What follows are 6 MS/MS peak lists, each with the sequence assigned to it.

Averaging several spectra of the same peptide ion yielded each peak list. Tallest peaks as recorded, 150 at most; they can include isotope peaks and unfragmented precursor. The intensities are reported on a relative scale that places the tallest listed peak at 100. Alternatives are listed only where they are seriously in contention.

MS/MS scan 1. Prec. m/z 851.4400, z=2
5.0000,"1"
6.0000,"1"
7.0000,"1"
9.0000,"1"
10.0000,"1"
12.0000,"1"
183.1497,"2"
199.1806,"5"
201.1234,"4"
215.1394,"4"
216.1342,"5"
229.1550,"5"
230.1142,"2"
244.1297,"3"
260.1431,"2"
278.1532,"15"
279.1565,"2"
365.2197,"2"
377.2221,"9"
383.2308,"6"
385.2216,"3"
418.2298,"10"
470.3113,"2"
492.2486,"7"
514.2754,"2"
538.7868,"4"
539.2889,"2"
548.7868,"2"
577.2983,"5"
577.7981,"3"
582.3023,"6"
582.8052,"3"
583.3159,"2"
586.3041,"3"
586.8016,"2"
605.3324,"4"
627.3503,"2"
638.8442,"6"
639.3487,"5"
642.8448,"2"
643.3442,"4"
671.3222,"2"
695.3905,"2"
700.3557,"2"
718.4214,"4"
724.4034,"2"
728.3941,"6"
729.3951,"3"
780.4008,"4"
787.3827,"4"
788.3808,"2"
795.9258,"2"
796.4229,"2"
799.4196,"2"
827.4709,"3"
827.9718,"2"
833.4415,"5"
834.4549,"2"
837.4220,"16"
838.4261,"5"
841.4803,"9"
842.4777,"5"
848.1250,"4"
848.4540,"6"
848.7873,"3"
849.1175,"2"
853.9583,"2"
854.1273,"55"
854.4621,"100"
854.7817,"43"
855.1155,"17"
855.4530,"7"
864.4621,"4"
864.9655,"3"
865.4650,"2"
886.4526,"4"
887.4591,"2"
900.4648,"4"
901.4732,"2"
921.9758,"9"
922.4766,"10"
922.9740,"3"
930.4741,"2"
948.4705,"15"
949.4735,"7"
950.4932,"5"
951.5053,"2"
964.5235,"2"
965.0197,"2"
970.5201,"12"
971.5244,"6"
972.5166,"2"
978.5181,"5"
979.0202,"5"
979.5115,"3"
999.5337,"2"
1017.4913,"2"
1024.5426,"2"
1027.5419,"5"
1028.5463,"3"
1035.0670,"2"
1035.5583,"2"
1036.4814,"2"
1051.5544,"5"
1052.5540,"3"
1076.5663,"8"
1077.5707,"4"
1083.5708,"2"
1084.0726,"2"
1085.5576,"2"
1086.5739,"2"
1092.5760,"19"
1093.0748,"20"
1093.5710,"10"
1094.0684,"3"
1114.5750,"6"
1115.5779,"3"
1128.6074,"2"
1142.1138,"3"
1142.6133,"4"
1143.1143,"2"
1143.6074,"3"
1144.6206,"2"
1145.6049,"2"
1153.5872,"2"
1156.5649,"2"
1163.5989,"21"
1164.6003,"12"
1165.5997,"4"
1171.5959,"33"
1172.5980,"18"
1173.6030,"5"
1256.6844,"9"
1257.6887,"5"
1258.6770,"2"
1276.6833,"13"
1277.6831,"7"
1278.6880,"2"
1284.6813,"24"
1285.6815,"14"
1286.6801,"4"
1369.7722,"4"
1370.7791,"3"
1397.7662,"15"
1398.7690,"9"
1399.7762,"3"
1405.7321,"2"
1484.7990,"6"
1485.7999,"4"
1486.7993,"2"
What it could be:
#1 E[-18.0106]GSGILSKDDIIDVMK (99%)
Residues whose order the peaks leave open: G2-G4, M15-K16
Identified fragments:
278.15 → y2
377.22 → y3
492.25 → y4
605.33 → y5
718.42 → y6
833.44 → y7
948.47 → y8
1076.57 → y9
538.79 → y9 2+
1163.60 → y10
582.30 → y10 2+
1276.68 → y11
638.84 → y11 2+
695.39 → y12 2+
795.93 → y15 2+
260.14 → y2-H2O
279.16 → y2 isotope
539.29 → y9 2+ isotope
582.81 → y10 2+ isotope
583.32 → y10 2+ 2nd isotope
639.35 → y11 2+ isotope
796.42 → y15 2+ isotope
834.45 → y7 isotope
949.47 → y8 isotope
1077.57 → y9 isotope
1164.60 → y10 isotope
1165.60 → y10 2nd isotope
1277.68 → y11 isotope
1278.69 → y11 2nd isotope

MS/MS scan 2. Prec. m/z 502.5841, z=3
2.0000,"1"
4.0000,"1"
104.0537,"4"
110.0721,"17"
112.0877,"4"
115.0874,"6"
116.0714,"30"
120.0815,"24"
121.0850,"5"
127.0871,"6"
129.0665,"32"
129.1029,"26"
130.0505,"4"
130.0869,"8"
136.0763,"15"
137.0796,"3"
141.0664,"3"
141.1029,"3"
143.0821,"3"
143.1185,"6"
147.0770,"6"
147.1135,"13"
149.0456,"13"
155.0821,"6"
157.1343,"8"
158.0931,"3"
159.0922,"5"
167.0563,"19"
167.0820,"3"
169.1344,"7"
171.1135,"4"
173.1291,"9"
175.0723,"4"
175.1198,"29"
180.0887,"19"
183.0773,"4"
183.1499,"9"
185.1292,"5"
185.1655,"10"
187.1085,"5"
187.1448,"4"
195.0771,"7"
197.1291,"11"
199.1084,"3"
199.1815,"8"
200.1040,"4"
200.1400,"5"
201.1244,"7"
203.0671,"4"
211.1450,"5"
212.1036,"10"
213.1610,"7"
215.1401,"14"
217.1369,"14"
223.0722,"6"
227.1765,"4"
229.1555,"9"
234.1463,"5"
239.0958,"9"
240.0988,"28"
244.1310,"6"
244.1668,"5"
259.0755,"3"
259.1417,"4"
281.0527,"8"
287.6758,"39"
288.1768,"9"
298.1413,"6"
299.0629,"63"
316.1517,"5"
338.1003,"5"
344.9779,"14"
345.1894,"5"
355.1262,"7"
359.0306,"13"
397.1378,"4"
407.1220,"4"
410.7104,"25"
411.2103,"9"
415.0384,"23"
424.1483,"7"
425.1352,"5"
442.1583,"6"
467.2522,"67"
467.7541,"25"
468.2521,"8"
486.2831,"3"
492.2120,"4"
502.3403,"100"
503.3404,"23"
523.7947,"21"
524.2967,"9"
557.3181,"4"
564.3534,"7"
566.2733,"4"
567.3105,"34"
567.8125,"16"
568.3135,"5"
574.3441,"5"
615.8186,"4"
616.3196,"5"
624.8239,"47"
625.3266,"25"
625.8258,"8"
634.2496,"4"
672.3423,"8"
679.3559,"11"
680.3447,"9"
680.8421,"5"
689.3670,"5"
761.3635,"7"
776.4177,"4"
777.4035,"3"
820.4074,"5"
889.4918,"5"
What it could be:
#1 EQDSIIMDAATRR (99%)
Residues whose order the peaks leave open: E1-Q2, A9-R12
Identified fragments:
175.12 → y1
574.34 → y5
287.68 → y5 2+
689.37 → y6
345.19 → y6 2+
820.41 → y7
410.71 → y7 2+
467.25 → y8 2+
523.79 → y9 2+
567.31 → y10 2+
624.82 → y11 2+
158.09 → y1-NH3
486.28 → y4-NH3
557.32 → y5-NH3
672.34 → y6-NH3
615.82 → y11-H2O 2+
680.34 → y12-NH3 2+
240.10 → b2-H2O
355.13 → b3-H2O
442.16 → b4-H2O
244.13 → internal AAT
298.14 → internal DSI-H2O
316.15 → internal DSI
104.05 → immonium M
112.09 → immonium R-NH3
288.18 → y5 2+ isotope
411.21 → y7 2+ isotope
467.75 → y8 2+ isotope
468.25 → y8 2+ 2nd isotope
524.30 → y9 2+ isotope
567.81 → y10 2+ isotope
568.31 → y10 2+ 2nd isotope
616.32 → y11-H2O 2+ isotope
625.33 → y11 2+ isotope
625.83 → y11 2+ 2nd isotope
680.84 → y12-NH3 2+ isotope

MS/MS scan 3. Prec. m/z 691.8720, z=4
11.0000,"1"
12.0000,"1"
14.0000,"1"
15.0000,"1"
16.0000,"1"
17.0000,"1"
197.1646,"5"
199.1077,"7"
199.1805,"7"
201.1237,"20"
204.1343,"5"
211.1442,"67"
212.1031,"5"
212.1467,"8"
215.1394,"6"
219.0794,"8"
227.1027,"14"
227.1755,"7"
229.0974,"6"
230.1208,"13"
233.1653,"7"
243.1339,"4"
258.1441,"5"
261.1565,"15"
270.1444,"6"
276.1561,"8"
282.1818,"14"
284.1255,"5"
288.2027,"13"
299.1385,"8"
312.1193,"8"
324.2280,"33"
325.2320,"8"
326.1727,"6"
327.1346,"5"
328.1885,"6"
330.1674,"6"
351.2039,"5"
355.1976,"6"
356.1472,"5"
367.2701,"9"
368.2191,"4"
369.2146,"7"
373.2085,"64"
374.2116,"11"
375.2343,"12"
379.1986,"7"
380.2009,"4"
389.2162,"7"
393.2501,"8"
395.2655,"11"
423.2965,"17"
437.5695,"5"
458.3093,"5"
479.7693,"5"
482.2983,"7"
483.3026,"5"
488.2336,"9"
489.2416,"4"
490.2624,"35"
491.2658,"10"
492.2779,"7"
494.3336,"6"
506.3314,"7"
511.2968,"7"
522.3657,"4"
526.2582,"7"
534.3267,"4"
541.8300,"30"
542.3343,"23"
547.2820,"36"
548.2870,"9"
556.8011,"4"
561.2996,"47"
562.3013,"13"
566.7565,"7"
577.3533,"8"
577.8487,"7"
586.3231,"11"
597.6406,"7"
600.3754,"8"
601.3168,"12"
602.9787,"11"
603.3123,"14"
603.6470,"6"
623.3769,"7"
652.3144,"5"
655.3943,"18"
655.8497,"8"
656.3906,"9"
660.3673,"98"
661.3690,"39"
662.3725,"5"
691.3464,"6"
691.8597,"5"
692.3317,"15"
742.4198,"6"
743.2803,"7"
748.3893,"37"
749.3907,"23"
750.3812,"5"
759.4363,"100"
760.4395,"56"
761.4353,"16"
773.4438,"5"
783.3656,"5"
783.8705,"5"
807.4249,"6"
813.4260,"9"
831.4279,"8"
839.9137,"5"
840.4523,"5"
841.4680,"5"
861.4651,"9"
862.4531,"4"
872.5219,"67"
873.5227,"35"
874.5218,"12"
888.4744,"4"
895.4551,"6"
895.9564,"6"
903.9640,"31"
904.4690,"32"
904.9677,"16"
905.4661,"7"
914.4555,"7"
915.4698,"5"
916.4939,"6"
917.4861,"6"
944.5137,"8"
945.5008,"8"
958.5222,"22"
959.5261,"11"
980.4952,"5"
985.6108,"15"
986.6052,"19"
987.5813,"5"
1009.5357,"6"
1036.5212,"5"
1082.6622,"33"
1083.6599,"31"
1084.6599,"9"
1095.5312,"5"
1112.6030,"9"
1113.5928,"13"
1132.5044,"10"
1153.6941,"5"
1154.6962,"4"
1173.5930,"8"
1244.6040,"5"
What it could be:
#1 E[-18.0106]AVC[+57.0215]RGAVETAEKLDAPLIVVATQGGK (90%)
Residues whose order the peaks leave open: E1-A2, V3-D15, G26-K27
Identified fragments:
204.13 → y2
261.16 → y3
389.22 → y4
490.26 → y5
561.30 → y6
660.37 → y7
759.44 → y8
872.52 → y9
985.61 → y10
1082.66 → y11
541.83 → y11 2+
1153.69 → y12
577.35 → y12 2+
861.47 → y25 3+
282.18 → internal APL
284.13 → internal DAP
324.23 → internal PLI
330.17 → internal VET
395.27 → internal APLI
423.30 → internal PLIV
522.37 → internal PLIVV
325.23 → internal PLI isotope
491.27 → y5 isotope
492.28 → y5 2nd isotope
542.33 → y11 2+ isotope
562.30 → y6 isotope
577.85 → y12 2+ isotope
661.37 → y7 isotope
662.37 → y7 2nd isotope
760.44 → y8 isotope
761.44 → y8 2nd isotope
873.52 → y9 isotope
874.52 → y9 2nd isotope
986.61 → y10 isotope
1083.66 → y11 isotope
1084.66 → y11 2nd isotope
1154.70 → y12 isotope

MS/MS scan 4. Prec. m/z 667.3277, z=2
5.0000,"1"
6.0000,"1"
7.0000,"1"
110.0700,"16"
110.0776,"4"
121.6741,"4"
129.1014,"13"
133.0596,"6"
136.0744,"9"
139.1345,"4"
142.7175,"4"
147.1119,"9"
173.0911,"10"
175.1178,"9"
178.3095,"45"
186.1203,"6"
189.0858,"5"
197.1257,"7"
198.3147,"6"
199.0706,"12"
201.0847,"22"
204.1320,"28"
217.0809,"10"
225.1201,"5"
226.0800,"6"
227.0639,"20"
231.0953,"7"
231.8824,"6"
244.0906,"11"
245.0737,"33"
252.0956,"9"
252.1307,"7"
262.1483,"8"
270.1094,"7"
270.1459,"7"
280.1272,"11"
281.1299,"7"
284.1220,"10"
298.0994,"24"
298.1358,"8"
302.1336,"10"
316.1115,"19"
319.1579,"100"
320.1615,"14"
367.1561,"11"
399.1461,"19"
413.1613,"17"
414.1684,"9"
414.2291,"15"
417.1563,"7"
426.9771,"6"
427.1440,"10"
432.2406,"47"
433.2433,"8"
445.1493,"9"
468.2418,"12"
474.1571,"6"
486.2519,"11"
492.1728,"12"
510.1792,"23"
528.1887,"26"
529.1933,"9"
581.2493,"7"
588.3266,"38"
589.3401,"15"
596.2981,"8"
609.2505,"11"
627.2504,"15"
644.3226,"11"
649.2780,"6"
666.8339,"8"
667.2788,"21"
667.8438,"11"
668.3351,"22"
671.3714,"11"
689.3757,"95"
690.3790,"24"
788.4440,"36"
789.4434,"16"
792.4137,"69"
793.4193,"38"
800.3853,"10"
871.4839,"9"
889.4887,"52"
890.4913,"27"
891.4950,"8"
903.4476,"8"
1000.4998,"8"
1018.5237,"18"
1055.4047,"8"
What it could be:
#1 EDAETVTGVIN[+0.9840]GK (99%)
Residues whose order the peaks leave open: E1-D2, G8-V9
Identified fragments:
147.11 → y1
204.13 → y2
319.16 → y3
432.24 → y4
588.33 → y6
689.38 → y7
788.44 → y8
889.49 → y9
1018.52 → y10
245.07 → b2
316.11 → b3
445.15 → b4
129.10 → y1-H2O
186.12 → y2-H2O
302.13 → y3-NH3
414.23 → y4-H2O
671.37 → y7-H2O
871.48 → y9-H2O
227.06 → b2-H2O
298.10 → b3-H2O
427.14 → b4-H2O
528.19 → b5-H2O
627.25 → b6-H2O
217.08 → a2
417.16 → a4
173.09 → internal AE-CO
201.08 → internal AE
231.10 → internal ET
320.16 → y3 isotope
433.24 → y4 isotope
529.19 → b5-H2O isotope
589.34 → y6 isotope
690.38 → y7 isotope
789.44 → y8 isotope
890.49 → y9 isotope
891.50 → y9 2nd isotope

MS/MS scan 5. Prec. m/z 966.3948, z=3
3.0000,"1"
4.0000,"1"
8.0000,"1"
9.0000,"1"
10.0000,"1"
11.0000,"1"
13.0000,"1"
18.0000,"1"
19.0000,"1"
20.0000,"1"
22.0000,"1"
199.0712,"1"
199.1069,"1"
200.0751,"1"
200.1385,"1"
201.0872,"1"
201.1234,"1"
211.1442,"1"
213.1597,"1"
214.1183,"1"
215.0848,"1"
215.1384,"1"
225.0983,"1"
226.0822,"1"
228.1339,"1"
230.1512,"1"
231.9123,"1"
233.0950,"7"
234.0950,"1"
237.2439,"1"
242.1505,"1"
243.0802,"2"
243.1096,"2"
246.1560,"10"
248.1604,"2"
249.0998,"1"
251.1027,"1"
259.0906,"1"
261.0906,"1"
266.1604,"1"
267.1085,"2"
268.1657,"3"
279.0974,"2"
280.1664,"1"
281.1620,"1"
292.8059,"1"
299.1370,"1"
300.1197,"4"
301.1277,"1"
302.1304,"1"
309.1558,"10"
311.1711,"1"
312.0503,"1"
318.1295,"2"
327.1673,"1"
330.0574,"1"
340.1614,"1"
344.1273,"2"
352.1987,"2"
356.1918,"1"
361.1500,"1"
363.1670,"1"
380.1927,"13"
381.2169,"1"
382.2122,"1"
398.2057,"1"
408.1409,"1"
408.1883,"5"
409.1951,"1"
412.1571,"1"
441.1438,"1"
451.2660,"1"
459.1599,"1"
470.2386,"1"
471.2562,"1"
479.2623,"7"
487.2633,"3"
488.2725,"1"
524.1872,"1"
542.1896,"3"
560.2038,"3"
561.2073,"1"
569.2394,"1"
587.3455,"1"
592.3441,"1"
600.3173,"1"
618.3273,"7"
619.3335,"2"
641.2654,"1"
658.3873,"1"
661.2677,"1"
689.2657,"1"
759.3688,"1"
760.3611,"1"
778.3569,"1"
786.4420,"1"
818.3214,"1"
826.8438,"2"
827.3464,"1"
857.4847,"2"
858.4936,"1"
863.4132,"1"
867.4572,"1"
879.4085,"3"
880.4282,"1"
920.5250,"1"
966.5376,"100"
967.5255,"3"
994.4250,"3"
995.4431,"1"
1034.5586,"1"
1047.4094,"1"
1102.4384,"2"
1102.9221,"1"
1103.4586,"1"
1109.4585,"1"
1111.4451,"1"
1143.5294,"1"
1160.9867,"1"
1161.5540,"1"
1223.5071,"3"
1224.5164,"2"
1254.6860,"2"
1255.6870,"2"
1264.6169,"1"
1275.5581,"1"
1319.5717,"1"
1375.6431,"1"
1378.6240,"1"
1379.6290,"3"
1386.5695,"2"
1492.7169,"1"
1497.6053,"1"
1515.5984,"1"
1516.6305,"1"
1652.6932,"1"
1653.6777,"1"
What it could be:
#1 EMTDTVQNYYHEYGGN[+0.9840]DTC[+57.0215]PLC[+57.0215]TK (90%)
Residues whose order the peaks leave open: E1-M2, T3-Y10, P20-L21, T23-K24
Identified fragments:
248.16 → y2
408.19 → y3
618.33 → y5
778.36 → y6
879.41 → y7
994.43 → y8
1109.46 → y9
1223.51 → y11
1386.57 → y12
1515.60 → y13
1652.69 → y14
826.84 → y14 2+
261.09 → b2
230.15 → y2-H2O
600.32 → y5-H2O
760.36 → y6-H2O
1497.61 → y13-H2O
818.32 → y14-NH3 2+
1102.44 → y18-NH3 2+
243.08 → b2-H2O
344.13 → b3-H2O
459.16 → b4-H2O
560.20 → b5-H2O
233.10 → a2
300.12 → internal TDT-H2O
318.13 → internal TDT
569.24 → internal QNYY
234.10 → a2 isotope
301.13 → internal TDT-H2O isotope
302.13 → internal TDT-H2O 2nd isotope
409.20 → y3 isotope
561.21 → b5-H2O isotope
619.33 → y5 isotope
827.35 → y14 2+ isotope
995.44 → y8 isotope
1102.92 → y18-NH3 2+ isotope
1224.52 → y11 isotope
1653.68 → y14 isotope

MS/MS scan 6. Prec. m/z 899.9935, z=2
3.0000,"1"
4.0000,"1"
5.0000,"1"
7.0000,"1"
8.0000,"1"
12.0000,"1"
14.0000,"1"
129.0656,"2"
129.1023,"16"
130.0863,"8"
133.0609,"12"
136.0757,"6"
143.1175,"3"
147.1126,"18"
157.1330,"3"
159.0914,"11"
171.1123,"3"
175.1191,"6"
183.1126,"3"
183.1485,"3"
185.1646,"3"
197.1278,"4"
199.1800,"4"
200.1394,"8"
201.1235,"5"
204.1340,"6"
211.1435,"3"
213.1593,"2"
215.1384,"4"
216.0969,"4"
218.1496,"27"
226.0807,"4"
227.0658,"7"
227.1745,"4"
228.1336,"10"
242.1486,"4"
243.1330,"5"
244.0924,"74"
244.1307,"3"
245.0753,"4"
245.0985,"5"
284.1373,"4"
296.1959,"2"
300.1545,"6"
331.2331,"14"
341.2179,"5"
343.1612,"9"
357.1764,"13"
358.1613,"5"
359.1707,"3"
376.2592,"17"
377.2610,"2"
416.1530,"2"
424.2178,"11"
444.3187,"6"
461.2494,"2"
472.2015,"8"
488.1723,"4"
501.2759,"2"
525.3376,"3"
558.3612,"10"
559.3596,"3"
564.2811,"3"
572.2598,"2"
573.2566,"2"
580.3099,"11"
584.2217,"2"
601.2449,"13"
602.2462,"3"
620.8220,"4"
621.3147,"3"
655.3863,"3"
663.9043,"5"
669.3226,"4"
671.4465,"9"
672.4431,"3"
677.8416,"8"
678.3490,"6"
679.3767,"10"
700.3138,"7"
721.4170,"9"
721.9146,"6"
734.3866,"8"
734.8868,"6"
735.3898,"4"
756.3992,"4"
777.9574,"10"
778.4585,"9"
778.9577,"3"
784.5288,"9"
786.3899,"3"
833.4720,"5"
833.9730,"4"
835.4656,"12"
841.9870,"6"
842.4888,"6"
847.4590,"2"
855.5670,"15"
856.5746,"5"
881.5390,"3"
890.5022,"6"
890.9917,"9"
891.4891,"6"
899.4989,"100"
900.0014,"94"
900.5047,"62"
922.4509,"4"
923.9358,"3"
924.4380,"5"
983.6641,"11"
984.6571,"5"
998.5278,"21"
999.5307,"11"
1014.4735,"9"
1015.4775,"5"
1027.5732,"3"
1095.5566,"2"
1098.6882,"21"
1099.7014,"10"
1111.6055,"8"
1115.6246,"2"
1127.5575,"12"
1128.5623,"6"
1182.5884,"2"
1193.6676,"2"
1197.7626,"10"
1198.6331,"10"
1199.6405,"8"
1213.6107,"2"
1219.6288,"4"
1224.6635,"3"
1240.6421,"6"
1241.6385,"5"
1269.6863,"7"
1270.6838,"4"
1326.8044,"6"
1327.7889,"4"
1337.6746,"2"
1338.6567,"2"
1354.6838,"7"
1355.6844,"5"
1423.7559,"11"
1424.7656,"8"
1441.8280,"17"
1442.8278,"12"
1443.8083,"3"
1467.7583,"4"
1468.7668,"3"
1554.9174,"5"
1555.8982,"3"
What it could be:
#1 DQ[+0.9840]IDEVDKALLNLLAK (98%)
Residues whose order the peaks leave open: D1-Q2
Identified fragments:
147.11 → y1
218.15 → y2
331.23 → y3
444.32 → y4
558.36 → y5
671.45 → y6
784.53 → y7
855.57 → y8
983.66 → y9
1098.69 → y10
1197.76 → y11
1326.80 → y12
663.90 → y12 2+
1441.83 → y13
721.42 → y13 2+
1554.92 → y14
777.96 → y14 2+
245.08 → b2
358.16 → b3
621.31 → b11 2+
129.10 → y1-H2O
130.09 → y1-NH3
200.14 → y2-H2O
201.12 → y2-NH3
655.39 → y12-NH3 2+
833.47 → y15-H2O 2+
227.07 → b2-H2O
584.22 → b5-H2O
1337.67 → b12-H2O
1338.66 → b12-NH3
890.99 → precursor-H2O 2+
900.00 → precursor 2+
341.22 → internal LLN
559.36 → y5 isotope
672.44 → y6 isotope
721.91 → y13 2+ isotope
778.46 → y14 2+ isotope
778.96 → y14 2+ 2nd isotope
833.97 → y15-H2O 2+ isotope
856.57 → y8 isotope
891.49 → precursor-H2O 2+ isotope
900.50 → precursor 2+ isotope
984.66 → y9 isotope
1099.70 → y10 isotope
1327.79 → y12 isotope
1442.83 → y13 isotope
1443.81 → y13 2nd isotope
1555.90 → y14 isotope

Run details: The sample was prepared from Escherichia coli. Fragmentation: HCD.